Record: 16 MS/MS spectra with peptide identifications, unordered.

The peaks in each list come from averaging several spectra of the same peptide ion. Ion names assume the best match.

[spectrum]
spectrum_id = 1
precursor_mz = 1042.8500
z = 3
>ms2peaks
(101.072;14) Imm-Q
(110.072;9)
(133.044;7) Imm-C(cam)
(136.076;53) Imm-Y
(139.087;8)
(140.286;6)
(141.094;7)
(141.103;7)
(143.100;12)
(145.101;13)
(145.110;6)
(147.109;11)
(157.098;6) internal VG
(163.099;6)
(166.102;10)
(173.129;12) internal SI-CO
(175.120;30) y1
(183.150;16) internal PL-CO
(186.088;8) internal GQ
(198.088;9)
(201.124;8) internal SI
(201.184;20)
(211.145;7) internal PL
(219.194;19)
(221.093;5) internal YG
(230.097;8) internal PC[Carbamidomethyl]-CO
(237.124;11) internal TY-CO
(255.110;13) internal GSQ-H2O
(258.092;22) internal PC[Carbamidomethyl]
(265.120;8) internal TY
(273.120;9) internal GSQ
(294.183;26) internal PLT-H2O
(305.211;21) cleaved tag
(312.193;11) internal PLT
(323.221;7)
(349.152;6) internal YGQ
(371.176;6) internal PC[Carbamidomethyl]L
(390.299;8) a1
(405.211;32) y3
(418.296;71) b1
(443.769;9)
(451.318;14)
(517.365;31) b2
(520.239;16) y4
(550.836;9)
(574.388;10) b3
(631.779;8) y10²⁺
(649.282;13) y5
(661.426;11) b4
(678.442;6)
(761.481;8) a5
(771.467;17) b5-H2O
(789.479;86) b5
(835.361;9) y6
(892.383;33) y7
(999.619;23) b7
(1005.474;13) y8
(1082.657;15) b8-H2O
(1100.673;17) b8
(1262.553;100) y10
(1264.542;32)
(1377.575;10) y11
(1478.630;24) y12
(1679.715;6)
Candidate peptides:
  [iTRAQ8plex]-IVGSQPLTYGQSITDPC[Carbamidomethyl]LGWEDTER (very high)
Mods: an iTRAQ 8-plex tag on the N-terminus and carbamidomethylation on C17
Elemental formula: C129[13C]7H212N35[15N]O46S
From protein: Phospho-2-dehydro-3-deoxyheptonate aldolase, Trp-sensitive (aroH, P00887)
Residues the ladder does not order: P6-L7, Y9-I13, P16-C17, T23-E24

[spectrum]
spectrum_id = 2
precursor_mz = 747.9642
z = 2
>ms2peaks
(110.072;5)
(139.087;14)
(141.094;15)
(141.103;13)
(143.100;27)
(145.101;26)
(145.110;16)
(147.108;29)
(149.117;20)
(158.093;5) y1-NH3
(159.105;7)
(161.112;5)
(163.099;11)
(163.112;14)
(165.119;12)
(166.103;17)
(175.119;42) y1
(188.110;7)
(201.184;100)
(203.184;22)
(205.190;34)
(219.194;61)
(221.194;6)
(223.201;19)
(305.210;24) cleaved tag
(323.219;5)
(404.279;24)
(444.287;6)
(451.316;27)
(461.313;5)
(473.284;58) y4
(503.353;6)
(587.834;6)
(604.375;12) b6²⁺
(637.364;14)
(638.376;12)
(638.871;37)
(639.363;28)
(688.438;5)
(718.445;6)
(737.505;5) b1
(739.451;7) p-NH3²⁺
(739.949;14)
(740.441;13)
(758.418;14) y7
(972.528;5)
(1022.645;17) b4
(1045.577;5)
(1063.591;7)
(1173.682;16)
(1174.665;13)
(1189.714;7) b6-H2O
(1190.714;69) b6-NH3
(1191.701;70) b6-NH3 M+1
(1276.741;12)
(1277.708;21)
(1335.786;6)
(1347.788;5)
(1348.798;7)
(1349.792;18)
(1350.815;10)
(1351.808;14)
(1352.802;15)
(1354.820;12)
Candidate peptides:
  [iTRAQ8plex]-K[iTRAQ8plex]AVDNALR (very high)
Mods: an iTRAQ 8-plex tag on the N-terminus and an iTRAQ 8-plex tag on K1
Elemental formula: C51[13C]14H115N19[15N]2O18
From protein: Oligopeptidase A (prlC, P27298)
Residues the ladder does not order: A2-D4, N5-A6

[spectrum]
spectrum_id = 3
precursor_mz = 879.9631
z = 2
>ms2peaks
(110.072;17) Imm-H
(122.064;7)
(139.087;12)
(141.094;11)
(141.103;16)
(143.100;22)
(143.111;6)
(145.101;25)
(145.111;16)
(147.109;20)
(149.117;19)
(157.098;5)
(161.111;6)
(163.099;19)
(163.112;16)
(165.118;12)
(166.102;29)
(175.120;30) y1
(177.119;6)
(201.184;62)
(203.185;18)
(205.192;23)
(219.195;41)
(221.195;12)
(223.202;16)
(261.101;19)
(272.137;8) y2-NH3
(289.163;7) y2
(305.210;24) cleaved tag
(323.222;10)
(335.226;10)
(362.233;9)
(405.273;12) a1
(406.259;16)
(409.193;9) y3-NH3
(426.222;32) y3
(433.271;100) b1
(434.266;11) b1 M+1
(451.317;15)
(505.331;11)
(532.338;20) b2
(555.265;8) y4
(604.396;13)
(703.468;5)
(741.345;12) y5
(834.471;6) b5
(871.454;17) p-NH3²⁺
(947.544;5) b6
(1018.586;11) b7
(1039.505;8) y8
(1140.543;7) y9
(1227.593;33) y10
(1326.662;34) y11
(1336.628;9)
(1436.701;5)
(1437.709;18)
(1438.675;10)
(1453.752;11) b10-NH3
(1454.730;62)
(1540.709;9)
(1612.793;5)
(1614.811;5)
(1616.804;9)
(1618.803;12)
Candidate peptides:
  [iTRAQ8plex]-QVSTNLAWEHNR (very high)
Mods: an iTRAQ 8-plex tag on the N-terminus
Elemental formula: C69[13C]7H119N24[15N]O23
From protein: Agmatinase (speB, P60651)
Residues the ladder does not order: none

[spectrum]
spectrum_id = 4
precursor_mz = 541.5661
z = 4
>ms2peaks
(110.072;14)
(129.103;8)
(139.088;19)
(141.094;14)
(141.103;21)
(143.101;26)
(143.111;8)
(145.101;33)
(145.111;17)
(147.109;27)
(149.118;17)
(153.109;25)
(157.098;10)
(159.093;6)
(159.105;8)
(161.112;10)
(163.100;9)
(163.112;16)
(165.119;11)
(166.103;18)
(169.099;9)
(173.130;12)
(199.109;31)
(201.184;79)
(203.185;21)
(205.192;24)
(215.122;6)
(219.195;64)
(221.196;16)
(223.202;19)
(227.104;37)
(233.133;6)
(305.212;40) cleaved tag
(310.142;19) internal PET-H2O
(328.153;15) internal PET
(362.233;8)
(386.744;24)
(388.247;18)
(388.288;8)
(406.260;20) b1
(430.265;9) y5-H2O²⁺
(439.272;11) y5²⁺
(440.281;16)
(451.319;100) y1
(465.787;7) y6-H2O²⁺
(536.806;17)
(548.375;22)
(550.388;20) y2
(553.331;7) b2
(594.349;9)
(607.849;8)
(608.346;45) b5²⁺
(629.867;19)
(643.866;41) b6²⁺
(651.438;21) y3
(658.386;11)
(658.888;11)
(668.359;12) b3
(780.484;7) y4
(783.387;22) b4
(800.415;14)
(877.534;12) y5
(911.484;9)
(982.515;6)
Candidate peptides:
  [iTRAQ8plex]-TFDDK[iTRAQ8plex]APETVK[iTRAQ8plex] (very high)
Mods: an iTRAQ 8-plex tag on the N-terminus, an iTRAQ 8-plex tag on K5 and an iTRAQ 8-plex tag on K11
Elemental formula: C76[13C]21H159N22[15N]3O29
From protein: Peptidyl-prolyl cis-trans isomerase B (ppiB, P23869)
Residues the ladder does not order: none

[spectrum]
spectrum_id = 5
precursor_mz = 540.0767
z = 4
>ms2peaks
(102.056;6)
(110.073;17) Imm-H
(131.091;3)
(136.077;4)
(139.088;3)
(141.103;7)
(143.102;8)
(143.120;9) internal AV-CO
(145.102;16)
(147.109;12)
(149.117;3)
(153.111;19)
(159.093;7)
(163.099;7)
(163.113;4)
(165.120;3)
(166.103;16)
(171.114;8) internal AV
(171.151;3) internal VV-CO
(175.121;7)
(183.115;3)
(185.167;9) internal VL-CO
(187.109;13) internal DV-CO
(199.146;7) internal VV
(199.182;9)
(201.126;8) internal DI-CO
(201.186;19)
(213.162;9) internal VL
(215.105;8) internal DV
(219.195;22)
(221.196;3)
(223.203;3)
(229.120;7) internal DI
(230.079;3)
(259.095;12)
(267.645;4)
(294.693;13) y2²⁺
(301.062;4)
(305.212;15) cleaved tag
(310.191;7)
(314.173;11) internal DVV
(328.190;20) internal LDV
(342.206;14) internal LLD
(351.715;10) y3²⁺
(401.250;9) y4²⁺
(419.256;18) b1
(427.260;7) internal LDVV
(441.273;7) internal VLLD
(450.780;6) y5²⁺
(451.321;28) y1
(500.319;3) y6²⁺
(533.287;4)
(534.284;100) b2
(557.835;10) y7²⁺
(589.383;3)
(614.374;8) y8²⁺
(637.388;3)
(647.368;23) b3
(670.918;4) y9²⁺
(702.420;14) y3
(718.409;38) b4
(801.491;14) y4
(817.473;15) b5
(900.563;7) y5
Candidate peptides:
  [iTRAQ8plex]-NDIAVLLDVVVNHK[iTRAQ8plex] (very high)
Mods: an iTRAQ 8-plex tag on the N-terminus and an iTRAQ 8-plex tag on K14
Elemental formula: C83[13C]14H165N25[15N]2O27
From protein: Cytoplasmic alpha-amylase (amyA, P26612)
Residues the ladder does not order: none

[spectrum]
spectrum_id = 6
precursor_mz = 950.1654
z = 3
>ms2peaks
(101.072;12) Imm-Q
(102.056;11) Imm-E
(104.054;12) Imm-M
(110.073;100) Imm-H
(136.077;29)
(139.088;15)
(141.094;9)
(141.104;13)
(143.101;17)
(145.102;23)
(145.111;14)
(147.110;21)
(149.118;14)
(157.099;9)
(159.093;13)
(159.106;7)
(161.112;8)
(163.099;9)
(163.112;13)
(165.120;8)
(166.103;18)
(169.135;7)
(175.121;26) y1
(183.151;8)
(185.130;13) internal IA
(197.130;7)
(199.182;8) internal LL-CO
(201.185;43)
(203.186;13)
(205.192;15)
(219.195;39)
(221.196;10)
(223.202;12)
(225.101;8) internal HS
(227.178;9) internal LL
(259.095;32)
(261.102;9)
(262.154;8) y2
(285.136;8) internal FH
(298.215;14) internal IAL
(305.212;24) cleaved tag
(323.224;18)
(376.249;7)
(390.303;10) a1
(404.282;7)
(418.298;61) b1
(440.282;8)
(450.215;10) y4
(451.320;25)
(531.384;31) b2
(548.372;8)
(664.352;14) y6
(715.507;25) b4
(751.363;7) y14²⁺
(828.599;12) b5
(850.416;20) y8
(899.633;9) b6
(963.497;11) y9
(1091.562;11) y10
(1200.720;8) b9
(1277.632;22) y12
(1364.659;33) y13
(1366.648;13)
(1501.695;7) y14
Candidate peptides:
  [iTRAQ8plex]-LIALLAN[Deamidated]GEFHSGEQLGETLGMSR (very high)
Mods: an iTRAQ 8-plex tag on the N-terminus and deamidation on N7
Elemental formula: C117[13C]7H202N33[15N]O40S
From protein: Bifunctional ligase/repressor BirA (birA, P06709)
Residues the ladder does not order: A3-L4, N7-E9, G13-E14, G17-E18, T19-L20, G21-M22

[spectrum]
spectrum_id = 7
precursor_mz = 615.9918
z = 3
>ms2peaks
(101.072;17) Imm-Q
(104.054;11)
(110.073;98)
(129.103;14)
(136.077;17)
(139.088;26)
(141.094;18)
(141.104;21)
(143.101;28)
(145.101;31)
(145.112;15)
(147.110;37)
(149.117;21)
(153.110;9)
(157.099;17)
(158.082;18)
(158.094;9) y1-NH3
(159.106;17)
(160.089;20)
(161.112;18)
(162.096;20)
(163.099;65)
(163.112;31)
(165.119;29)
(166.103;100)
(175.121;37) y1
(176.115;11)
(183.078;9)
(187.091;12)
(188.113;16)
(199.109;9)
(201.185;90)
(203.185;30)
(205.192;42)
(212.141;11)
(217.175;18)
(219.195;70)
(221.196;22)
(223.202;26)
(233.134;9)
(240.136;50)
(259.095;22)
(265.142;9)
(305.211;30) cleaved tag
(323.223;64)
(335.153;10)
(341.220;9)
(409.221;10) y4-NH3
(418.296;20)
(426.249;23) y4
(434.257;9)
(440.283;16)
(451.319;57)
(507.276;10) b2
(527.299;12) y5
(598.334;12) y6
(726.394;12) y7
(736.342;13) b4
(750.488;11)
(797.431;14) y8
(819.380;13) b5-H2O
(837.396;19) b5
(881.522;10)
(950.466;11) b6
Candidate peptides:
  [iTRAQ8plex]-SDNDTIVAQATPPGR (high)
Mods: an iTRAQ 8-plex tag on the N-terminus
Elemental formula: C70[13C]7H128N23[15N]O28
From protein: tRNA modification GTPase MnmE (mnmE, P25522)
Residues the ladder does not order: S1-D2, N3-D4, P12-G14

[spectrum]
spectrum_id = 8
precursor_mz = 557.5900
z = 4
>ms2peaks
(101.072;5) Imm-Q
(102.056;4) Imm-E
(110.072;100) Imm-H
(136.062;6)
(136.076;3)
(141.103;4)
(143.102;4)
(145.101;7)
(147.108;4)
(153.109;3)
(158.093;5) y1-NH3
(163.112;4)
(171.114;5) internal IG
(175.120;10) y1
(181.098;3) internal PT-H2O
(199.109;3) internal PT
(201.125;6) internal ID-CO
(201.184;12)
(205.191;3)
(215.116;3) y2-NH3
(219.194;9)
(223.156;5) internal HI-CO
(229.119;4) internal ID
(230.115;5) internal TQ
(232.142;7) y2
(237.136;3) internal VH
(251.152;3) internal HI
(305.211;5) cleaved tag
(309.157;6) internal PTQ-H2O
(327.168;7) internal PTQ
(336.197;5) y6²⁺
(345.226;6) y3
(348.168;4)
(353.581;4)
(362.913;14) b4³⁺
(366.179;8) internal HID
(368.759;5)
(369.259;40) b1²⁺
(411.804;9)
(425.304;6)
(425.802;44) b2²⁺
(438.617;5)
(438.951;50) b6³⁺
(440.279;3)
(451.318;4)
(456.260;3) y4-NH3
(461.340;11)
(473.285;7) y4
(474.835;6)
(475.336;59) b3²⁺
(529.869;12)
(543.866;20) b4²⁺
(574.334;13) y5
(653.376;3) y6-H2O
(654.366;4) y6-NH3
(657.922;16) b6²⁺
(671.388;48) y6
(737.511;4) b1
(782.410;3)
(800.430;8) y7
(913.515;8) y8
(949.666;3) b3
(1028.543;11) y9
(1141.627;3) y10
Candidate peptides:
  [iTRAQ8plex]-K[iTRAQ8plex]IVHIDIEPTQIGR (very high)
Mods: an iTRAQ 8-plex tag on the N-terminus and an iTRAQ 8-plex tag on K1
Elemental formula: C86[13C]14H171N27[15N]2O27
From protein: Glyoxylate carboligase (gcl, P0AEP7)
Residues the ladder does not order: none

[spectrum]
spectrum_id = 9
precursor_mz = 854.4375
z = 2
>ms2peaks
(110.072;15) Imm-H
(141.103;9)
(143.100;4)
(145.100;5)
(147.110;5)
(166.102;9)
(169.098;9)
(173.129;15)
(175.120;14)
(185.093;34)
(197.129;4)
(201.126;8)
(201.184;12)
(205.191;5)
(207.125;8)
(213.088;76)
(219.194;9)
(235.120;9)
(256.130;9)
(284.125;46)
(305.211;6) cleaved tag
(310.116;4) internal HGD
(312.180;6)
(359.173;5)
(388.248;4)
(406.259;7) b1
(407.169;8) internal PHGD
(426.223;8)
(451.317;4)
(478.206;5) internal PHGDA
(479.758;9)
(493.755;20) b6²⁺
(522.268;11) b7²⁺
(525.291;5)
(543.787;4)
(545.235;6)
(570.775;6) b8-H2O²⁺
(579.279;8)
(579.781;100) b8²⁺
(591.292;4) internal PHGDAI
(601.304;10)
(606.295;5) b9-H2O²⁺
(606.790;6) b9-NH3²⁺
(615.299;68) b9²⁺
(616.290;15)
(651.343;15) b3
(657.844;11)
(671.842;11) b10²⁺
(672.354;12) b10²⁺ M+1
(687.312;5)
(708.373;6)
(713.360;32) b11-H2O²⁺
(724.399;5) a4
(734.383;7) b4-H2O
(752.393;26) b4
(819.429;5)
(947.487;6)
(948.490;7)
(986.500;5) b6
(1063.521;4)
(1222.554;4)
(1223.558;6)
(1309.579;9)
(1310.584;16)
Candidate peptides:
  [iTRAQ8plex]-TMNTPHGDAITVF (very high)
Mods: an iTRAQ 8-plex tag on the N-terminus
Elemental formula: C68[13C]7H118N19[15N]O23S
From protein: S-ribosylhomocysteine lyase (luxS, P45578)
Residues the ladder does not order: M2-N3, P5-H6, T11-F13

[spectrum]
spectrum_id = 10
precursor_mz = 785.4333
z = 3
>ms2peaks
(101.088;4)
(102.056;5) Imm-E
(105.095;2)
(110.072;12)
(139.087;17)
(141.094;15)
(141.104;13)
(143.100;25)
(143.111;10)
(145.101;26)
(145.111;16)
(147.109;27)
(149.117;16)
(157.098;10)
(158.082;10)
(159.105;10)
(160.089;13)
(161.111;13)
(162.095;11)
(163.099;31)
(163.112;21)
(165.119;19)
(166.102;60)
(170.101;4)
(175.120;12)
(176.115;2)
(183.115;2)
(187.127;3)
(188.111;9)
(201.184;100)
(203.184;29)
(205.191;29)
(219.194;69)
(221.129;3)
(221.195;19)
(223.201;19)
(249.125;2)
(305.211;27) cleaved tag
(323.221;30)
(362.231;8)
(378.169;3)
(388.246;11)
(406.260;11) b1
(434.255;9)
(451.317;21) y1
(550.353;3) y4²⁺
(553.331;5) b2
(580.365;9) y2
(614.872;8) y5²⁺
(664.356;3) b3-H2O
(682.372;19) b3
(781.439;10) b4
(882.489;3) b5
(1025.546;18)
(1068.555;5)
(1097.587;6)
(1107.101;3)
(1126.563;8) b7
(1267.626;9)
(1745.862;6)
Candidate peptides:
  [iTRAQ8plex]-TFEVTEDESK[iTRAQ8plex]EK[iTRAQ8plex] (high)
Mods: an iTRAQ 8-plex tag on the N-terminus, an iTRAQ 8-plex tag on K10 and an iTRAQ 8-plex tag on K12
Elemental formula: C82[13C]21H168N23[15N]3O35
From protein: Leucine--tRNA ligase (leuS, P07813)
Residues the ladder does not order: E6-D7, S9-K10

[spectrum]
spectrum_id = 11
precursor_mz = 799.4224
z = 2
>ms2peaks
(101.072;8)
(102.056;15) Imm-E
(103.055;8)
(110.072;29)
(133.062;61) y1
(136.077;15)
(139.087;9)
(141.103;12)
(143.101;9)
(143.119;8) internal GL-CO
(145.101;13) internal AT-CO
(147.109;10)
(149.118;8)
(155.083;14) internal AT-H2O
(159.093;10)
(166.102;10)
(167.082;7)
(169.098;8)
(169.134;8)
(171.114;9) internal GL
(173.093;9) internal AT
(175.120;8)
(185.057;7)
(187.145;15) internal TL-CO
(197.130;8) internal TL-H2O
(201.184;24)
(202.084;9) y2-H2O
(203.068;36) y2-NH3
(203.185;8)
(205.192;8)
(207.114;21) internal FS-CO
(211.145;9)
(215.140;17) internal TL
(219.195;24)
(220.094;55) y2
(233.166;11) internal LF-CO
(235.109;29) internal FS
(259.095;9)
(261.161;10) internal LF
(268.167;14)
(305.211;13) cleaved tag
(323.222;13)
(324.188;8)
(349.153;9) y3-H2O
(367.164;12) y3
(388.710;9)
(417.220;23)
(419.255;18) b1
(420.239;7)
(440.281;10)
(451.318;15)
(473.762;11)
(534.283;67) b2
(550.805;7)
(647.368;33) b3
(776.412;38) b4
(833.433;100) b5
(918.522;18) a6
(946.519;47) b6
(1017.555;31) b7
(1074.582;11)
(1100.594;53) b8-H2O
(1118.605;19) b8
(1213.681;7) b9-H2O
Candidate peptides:
  [iTRAQ8plex]-NDIEGLATLFSN (very high)
Mods: an iTRAQ 8-plex tag on the N-terminus
Elemental formula: C63[13C]7H112N17[15N]O24
From protein: Probable hydrolase YcaC (ycaC, P21367)
Residues the ladder does not order: none

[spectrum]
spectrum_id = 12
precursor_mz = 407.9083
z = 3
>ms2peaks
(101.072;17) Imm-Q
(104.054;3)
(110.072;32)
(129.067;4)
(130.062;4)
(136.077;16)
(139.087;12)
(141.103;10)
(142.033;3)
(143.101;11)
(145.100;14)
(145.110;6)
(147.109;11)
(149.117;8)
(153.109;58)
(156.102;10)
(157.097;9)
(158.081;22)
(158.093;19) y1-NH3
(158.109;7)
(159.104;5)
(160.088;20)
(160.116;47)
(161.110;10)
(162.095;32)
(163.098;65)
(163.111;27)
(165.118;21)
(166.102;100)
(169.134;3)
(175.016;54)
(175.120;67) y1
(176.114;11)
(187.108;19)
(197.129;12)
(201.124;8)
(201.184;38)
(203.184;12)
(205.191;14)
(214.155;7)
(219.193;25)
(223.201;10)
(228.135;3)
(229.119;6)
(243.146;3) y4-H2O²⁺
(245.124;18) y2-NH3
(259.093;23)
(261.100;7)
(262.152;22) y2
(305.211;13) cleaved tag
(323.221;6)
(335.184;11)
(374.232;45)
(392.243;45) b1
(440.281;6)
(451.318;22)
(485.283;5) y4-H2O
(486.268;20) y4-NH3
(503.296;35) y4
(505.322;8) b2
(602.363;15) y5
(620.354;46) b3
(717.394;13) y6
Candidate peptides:
  [iTRAQ8plex]-SIDVQISR (very high)
Mods: an iTRAQ 8-plex tag on the N-terminus
Elemental formula: C45[13C]7H92N15[15N]O17
From protein: DNA-binding dual transcriptional regulator OmpR (ompR, P0AA16)
Residues the ladder does not order: Q5-I6

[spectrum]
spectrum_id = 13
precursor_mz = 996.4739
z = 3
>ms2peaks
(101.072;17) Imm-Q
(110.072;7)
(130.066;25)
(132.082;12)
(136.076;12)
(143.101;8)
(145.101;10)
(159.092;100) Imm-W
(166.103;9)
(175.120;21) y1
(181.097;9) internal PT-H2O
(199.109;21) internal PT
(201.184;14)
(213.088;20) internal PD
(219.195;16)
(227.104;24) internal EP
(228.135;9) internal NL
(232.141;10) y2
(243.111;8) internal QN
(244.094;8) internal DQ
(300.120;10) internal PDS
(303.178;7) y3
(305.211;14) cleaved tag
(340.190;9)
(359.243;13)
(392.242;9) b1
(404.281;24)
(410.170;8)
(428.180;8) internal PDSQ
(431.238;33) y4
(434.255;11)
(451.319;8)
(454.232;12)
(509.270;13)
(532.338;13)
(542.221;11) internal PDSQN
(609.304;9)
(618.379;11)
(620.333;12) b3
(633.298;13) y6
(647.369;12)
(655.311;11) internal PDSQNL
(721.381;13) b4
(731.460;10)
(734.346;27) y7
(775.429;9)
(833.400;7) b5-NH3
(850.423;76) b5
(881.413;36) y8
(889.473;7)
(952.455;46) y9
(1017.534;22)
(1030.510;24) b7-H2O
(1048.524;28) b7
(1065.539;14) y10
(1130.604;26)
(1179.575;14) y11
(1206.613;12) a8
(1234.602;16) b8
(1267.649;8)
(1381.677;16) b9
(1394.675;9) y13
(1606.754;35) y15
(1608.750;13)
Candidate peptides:
  [iTRAQ8plex]-SNNTEPTWFPDSQNLAFTSDQAGR (very high)
Mods: an iTRAQ 8-plex tag on the N-terminus
Elemental formula: C122[13C]7H191N36[15N]O45
From protein: Tol-Pal system protein TolB (tolB, P0A855)
Residues the ladder does not order: P6-T7, P10-D11, S12-Q13, S19-D20

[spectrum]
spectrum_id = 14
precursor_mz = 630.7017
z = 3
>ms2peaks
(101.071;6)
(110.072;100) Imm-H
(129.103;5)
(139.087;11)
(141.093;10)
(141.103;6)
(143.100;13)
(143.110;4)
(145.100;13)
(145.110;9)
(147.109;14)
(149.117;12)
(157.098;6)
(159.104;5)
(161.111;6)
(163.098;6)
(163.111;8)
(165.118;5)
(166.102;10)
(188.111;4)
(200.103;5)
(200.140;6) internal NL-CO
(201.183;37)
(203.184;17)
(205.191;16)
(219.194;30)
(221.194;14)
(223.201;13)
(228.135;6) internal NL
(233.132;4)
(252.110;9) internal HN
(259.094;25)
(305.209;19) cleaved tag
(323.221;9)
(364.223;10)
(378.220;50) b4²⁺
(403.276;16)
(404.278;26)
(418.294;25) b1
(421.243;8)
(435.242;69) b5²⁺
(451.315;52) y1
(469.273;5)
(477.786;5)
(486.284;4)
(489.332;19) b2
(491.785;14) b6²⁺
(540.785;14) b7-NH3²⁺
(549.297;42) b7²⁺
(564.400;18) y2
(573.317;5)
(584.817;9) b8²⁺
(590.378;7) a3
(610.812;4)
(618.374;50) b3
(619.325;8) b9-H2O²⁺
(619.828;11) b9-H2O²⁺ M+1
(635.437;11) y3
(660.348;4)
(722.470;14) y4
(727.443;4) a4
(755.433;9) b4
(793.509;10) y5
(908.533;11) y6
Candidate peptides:
  [iTRAQ8plex]-LAEHNLDASAIK[iTRAQ8plex] (very high)
Mods: an iTRAQ 8-plex tag on the N-terminus and an iTRAQ 8-plex tag on K12
Elemental formula: C69[13C]14H140N22[15N]2O25
From protein: Dihydrolipoyllysine-residue succinyltransferase component of 2-oxoglutarate dehydrogenase complex (sucB, P0AFG6)
Residues the ladder does not order: none

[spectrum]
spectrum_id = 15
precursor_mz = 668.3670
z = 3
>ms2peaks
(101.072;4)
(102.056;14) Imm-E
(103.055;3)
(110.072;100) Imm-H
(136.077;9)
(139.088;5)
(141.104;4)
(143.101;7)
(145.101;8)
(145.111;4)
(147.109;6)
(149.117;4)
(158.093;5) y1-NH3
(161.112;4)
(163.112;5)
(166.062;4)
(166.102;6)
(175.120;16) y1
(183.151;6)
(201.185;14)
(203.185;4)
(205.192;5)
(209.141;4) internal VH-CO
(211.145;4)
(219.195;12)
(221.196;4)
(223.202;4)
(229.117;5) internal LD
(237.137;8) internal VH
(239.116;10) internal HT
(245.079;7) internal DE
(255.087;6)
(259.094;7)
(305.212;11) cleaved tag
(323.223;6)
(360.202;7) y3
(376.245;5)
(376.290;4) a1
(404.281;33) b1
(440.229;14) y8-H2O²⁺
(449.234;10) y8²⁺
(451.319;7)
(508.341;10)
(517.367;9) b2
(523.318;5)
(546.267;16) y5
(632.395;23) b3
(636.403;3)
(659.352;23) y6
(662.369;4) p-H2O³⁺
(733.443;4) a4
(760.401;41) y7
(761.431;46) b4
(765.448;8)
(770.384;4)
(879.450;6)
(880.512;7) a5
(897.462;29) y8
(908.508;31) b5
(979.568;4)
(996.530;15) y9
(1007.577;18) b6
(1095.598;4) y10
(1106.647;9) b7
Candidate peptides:
  [iTRAQ8plex]-VLDEFVVHTLGENAR (very high)
Mods: an iTRAQ 8-plex tag on the N-terminus
Elemental formula: C82[13C]7H143N24[15N]O27
From protein: Pyrimidine/purine nucleotide 5'-monophosphate nucleosidase (ppnN, P0ADR8)
Residues the ladder does not order: G11-E12, N13-A14

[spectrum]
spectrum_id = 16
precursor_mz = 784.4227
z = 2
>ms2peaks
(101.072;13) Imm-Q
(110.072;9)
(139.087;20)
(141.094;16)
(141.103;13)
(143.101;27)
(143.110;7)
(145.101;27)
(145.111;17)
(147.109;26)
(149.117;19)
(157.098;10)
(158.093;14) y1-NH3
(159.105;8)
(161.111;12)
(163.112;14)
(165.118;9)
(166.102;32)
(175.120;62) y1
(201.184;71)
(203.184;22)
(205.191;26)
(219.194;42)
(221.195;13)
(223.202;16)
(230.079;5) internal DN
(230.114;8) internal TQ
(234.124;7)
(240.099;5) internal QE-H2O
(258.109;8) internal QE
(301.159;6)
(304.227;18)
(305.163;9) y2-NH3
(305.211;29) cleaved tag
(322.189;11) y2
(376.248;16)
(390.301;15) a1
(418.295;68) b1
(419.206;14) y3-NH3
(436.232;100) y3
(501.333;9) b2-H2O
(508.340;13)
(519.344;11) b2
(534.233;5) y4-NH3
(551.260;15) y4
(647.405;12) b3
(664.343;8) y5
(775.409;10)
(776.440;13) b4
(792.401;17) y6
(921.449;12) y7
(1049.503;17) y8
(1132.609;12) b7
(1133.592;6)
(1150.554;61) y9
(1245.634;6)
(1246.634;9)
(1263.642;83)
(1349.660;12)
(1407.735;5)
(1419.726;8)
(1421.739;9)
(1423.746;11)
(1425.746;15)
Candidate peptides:
  [iTRAQ8plex]-LTQEQLDNFR (very high)
Mods: an iTRAQ 8-plex tag on the N-terminus
Elemental formula: C61[13C]7H110N19[15N]O22
From protein: Pyruvate dehydrogenase E1 component (aceE, P0AFG8)
Residues the ladder does not order: none

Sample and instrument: The sample derives from Escherichia coli. The method of fragmentation was HCD.